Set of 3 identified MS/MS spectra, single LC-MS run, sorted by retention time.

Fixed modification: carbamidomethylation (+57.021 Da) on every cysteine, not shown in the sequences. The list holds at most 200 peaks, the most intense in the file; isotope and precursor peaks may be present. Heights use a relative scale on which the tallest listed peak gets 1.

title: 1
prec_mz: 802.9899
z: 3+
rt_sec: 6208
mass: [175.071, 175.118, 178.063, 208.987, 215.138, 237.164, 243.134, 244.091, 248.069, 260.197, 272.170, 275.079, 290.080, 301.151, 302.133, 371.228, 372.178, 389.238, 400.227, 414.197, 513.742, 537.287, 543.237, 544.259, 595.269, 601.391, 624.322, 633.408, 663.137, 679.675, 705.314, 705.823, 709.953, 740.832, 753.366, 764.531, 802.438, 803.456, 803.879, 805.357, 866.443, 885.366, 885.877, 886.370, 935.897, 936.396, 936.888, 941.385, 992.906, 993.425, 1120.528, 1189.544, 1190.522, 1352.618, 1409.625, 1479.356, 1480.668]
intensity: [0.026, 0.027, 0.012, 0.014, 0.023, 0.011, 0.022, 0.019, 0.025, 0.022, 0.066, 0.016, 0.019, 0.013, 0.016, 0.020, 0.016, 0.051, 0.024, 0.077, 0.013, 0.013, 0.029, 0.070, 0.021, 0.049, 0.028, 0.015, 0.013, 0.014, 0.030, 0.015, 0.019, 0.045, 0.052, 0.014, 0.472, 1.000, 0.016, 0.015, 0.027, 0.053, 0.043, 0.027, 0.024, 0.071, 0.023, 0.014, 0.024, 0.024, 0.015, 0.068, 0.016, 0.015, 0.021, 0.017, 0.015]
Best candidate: SSSCNTCEAGYYCIESHQPR selected as M+1 (99%)
Fragment ions: 175.071 = b(2), 175.118 = y(1), 215.138 = internal-IE-CO, 243.134 = internal-IE, 244.091 = b(3)-H2O, 248.069 = internal-SC, 272.170 = y(2), 275.079 = internal-CN, 290.080 = internal-CE, 400.227 = y(3), 513.742 = y(8)++, 537.287 = y(4), 595.269 = y(9)++, 624.322 = y(5), 705.314 = y(11)++, 740.832 = y(12)++, 753.366 = y(6), 805.357 = y(13)++, 866.443 = y(7), 885.366 = y(14)++, 935.897 = y(15)++, 936.396 = y(15)++ isotope, 992.906 = y(16)++, 1189.544 = y(9), 1352.618 = y(10), 1409.625 = y(11), 1480.668 = y(12)

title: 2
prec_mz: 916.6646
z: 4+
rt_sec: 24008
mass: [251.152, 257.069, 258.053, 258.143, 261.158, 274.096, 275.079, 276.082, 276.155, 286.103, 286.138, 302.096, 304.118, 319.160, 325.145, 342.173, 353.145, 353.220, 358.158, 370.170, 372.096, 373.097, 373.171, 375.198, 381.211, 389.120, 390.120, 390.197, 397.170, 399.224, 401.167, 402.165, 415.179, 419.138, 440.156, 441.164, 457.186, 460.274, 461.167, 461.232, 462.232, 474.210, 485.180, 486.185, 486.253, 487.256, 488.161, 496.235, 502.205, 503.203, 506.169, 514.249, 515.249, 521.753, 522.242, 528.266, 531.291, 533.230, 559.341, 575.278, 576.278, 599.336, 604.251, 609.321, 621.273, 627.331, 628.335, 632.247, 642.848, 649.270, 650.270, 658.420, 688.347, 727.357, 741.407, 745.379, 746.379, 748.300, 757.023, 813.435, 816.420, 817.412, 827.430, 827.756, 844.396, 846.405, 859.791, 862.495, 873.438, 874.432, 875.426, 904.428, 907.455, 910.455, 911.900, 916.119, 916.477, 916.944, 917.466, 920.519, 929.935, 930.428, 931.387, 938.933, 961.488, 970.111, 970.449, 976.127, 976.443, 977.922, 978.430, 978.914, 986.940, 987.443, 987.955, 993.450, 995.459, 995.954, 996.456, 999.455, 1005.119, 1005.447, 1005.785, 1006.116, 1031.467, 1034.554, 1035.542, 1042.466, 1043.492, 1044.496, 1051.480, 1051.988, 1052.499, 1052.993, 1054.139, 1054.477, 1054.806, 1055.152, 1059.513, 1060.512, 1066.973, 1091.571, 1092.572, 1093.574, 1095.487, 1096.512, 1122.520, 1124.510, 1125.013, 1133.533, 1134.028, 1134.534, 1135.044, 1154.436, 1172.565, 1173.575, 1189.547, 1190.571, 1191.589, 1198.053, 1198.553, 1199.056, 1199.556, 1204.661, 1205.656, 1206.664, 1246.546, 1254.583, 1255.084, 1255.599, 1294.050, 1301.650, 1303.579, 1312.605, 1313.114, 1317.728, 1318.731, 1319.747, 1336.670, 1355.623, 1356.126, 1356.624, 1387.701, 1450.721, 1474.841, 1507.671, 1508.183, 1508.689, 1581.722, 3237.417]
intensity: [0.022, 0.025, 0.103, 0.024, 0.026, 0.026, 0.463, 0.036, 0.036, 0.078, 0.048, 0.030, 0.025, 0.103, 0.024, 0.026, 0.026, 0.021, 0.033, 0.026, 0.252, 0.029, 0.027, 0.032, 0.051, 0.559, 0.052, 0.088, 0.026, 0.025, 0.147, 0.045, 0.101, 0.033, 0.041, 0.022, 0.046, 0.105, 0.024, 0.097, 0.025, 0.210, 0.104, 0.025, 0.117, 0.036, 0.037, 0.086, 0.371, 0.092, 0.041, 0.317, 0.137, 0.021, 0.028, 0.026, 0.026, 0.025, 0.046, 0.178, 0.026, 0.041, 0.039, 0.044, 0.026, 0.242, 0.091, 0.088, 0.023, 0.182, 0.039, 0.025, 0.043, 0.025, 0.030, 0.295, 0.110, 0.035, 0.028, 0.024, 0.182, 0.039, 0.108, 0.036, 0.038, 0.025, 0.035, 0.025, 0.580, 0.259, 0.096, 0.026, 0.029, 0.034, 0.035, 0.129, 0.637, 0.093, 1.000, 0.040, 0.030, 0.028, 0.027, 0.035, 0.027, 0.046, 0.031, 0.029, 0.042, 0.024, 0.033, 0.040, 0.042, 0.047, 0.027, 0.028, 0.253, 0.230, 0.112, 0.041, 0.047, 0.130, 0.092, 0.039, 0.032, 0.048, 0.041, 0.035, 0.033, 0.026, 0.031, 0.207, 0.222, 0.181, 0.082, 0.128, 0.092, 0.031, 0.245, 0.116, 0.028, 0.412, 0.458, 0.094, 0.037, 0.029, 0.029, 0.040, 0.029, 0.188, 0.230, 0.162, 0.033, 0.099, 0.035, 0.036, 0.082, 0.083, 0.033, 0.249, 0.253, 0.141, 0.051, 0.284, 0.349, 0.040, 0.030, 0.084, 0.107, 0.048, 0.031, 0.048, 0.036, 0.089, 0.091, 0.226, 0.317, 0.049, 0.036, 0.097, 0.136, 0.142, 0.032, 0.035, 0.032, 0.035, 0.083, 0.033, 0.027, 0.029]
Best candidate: CNNLFSSESDIEYINQGHHDELWGAGINAAGDK selected as M+2 (99%)
Fragment ions: 257.069 = b(2)-H2O, 258.053 = b(2)-NH3, 261.158 = internal-LF, 275.079 = b(2), 276.082 = b(2) isotope, 319.160 = y(3), 342.173 = internal-NNL, 358.158 = internal-DIE, 372.096 = b(3)-NH3, 373.097 = b(3)-NH3 isotope, 373.171 = y(4)-NH3, 375.198 = internal-NLF, 389.120 = b(3), 390.197 = y(4), 419.138 = internal-SESD, 461.232 = y(5), 462.232 = internal-NLFS, 474.210 = a(4), 485.180 = b(4)-NH3, 486.185 = b(4)-NH3 isotope, 502.205 = b(4), 521.753 = y(11)-NH3++, 575.278 = y(6), 576.278 = y(6) isotope, 632.247 = b(5)-NH3, 649.270 = b(5), 650.270 = b(5) isotope, 745.379 = y(8), 746.379 = y(8) isotope, 816.420 = y(9), 873.438 = y(10), 911.900 = p-NH3++++, 929.935 = y(18)-NH3++, 986.940 = y(19)-NH3++, 987.443 = y(19)-NH3++ isotope, 995.459 = y(19)++, 995.954 = y(19)++ isotope, 996.456 = y(19)++ 2nd isotope, 1005.119 = y(28)+++, 1005.447 = y(28)+++ isotope, 1005.785 = y(28)+++ 2nd isotope, 1006.116 = y(28)+++ 3rd isotope, 1043.492 = y(20)-NH3++, 1051.988 = y(20)++, 1052.499 = y(20)++ isotope, 1052.993 = y(20)++ 2nd isotope, 1054.139 = y(29)+++, 1054.477 = y(29)+++ isotope, 1054.806 = y(29)+++ 2nd isotope, 1059.513 = y(11), 1060.512 = y(11) isotope, 1124.510 = y(21)-H2O++, 1125.013 = y(21)-H2O++ isotope, 1133.533 = y(21)++, 1134.028 = y(21)++ isotope, 1134.534 = y(21)++ 2nd isotope, 1135.044 = y(21)++ 3rd isotope, 1154.436 = b(10), 1189.547 = y(22)-NH3++, 1198.053 = y(22)++, 1198.553 = y(22)++ isotope, 1199.056 = y(22)++ 2nd isotope, 1199.556 = y(22)++ 3rd isotope, 1254.583 = y(23)++, 1255.084 = y(23)++ isotope, 1301.650 = y(13), 1303.579 = y(24)-NH3++, 1355.623 = y(25)++, 1356.126 = y(25)++ isotope, 1356.624 = y(25)++ 2nd isotope

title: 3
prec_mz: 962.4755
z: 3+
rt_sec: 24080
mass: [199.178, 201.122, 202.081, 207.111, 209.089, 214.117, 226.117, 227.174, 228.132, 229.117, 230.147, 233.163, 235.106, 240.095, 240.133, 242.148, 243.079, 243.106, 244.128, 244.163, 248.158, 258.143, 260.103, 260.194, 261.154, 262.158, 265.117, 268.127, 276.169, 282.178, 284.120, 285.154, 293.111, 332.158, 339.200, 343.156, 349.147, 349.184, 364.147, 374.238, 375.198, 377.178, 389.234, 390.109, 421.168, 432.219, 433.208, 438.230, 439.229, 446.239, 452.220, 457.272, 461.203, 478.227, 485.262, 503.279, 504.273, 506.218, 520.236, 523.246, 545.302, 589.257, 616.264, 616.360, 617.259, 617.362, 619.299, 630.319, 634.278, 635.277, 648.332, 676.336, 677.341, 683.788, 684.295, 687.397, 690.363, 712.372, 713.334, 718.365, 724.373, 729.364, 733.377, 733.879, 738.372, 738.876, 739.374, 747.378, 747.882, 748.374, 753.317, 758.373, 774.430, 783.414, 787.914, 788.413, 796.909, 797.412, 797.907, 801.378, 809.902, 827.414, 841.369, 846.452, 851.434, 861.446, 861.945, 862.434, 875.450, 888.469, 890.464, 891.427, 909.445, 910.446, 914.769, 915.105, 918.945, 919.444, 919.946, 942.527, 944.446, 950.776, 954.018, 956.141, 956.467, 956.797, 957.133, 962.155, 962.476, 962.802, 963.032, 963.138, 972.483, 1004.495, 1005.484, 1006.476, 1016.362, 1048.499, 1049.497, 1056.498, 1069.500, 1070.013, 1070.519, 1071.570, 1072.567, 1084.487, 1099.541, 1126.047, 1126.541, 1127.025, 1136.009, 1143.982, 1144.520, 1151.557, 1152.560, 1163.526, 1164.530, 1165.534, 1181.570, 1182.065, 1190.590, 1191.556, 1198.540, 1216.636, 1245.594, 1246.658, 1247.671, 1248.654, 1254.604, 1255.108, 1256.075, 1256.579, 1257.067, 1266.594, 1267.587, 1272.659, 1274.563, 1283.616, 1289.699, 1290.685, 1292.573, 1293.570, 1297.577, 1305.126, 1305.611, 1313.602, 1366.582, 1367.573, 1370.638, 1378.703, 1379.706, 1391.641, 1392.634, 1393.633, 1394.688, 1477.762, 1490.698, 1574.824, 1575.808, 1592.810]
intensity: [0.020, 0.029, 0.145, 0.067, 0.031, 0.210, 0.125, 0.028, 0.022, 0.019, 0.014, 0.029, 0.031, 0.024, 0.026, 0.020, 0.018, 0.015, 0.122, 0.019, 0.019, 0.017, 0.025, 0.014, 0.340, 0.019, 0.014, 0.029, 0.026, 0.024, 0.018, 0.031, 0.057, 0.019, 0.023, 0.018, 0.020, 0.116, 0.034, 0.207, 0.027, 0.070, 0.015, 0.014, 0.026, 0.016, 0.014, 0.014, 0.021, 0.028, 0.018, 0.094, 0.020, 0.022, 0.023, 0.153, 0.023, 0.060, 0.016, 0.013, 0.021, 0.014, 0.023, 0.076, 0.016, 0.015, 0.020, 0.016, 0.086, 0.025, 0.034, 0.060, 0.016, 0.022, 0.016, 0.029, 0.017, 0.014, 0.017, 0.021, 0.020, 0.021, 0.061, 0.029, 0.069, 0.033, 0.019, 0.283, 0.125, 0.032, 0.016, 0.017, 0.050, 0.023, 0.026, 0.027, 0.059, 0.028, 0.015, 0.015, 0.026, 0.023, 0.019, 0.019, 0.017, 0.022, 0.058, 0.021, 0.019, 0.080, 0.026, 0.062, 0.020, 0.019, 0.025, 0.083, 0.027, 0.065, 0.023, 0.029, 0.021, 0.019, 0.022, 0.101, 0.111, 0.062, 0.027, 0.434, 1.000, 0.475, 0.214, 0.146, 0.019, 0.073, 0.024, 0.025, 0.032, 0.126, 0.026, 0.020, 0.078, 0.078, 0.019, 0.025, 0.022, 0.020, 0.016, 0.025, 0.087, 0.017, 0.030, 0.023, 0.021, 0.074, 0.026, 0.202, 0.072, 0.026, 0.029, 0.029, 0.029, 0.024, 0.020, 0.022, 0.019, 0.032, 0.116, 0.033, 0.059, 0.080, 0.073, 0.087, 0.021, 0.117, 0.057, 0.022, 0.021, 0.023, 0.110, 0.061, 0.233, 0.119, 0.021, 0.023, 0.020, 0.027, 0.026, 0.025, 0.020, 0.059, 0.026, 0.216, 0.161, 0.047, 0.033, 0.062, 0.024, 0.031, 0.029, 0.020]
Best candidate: AAAYEQLKEFDKVVEDCNSALELNK selected as M+1 (99%)
Fragment ions: 201.122 = internal-VE-CO, 202.081 = internal-NS, 207.111 = internal-AY-CO, 214.117 = b(3), 228.132 = internal-LN, 229.117 = internal-VE, 230.147 = internal-KE-CO, 235.106 = internal-AY, 240.133 = internal-KE-H2O, 242.148 = internal-QL, 244.128 = y(2)-NH3, 258.143 = internal-KE, 261.154 = y(2), 262.158 = y(2) isotope, 265.117 = internal-YE-CO, 293.111 = internal-YE, 349.184 = a(4), 364.147 = internal-AYE, 374.238 = y(3), 377.178 = b(4), 421.168 = internal-YEQ, 438.230 = b(8)++, 478.227 = a(5), 485.262 = y(4)-H2O, 503.279 = y(4), 506.218 = b(5), 520.236 = internal-KEFD, 616.264 = b(6)-H2O, 616.360 = y(5), 617.259 = b(6)-NH3, 617.362 = y(5) isotope, 634.278 = b(6), 635.277 = b(6) isotope, 687.397 = y(6), 738.372 = b(13)-H2O++, 738.876 = b(13)-H2O++ isotope, 739.374 = b(13)-H2O++ 2nd isotope, 747.378 = b(13)++, 747.882 = b(13)++ isotope, 774.430 = y(7), 787.914 = b(14)-H2O++, 788.413 = b(14)-H2O++ isotope, 796.909 = b(14)++, 797.412 = b(14)++ isotope, 797.907 = b(14)++ 2nd isotope, 801.378 = y(14)-NH3++, 809.902 = y(14)++, 875.450 = b(8), 888.469 = y(8), 914.769 = y(23)+++, 915.105 = y(23)+++ isotope, 918.945 = b(16)++, 919.444 = b(16)++ isotope, 919.946 = b(16)++ 2nd isotope, 1004.495 = b(9), 1048.499 = y(9), 1049.497 = y(9) isotope, 1069.500 = y(18)++, 1126.047 = y(19)++, 1126.541 = y(19)++ isotope, 1151.557 = b(10), 1152.560 = b(10) isotope, 1163.526 = y(10), 1164.530 = y(10) isotope, 1165.534 = y(10) 2nd isotope, 1181.570 = y(20)-NH3++, 1182.065 = y(20)-NH3++ isotope, 1191.556 = b(21)++, 1245.594 = y(21)-H2O++, 1254.604 = y(21)++, 1255.108 = y(21)++ isotope, 1256.075 = b(22)++, 1256.579 = b(22)++ isotope, 1266.594 = b(11), 1267.587 = b(11) isotope, 1274.563 = y(11)-H2O, 1292.573 = y(11), 1293.570 = y(11) isotope, 1391.641 = y(12), 1392.634 = y(12) isotope, 1393.633 = y(12) 2nd isotope, 1394.688 = b(12), 1490.698 = y(13), 1574.824 = b(14)-H2O, 1575.808 = b(14)-NH3, 1592.810 = b(14)

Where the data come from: Biological source: Trichoplax sp. H2. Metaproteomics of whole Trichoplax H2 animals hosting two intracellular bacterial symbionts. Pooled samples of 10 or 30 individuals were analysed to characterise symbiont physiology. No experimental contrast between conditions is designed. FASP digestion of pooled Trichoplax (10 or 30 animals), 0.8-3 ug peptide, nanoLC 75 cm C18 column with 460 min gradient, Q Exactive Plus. Conditions of this sample: material: whole animals. The protease used was trypsin. Note that fragmentation was by HCD.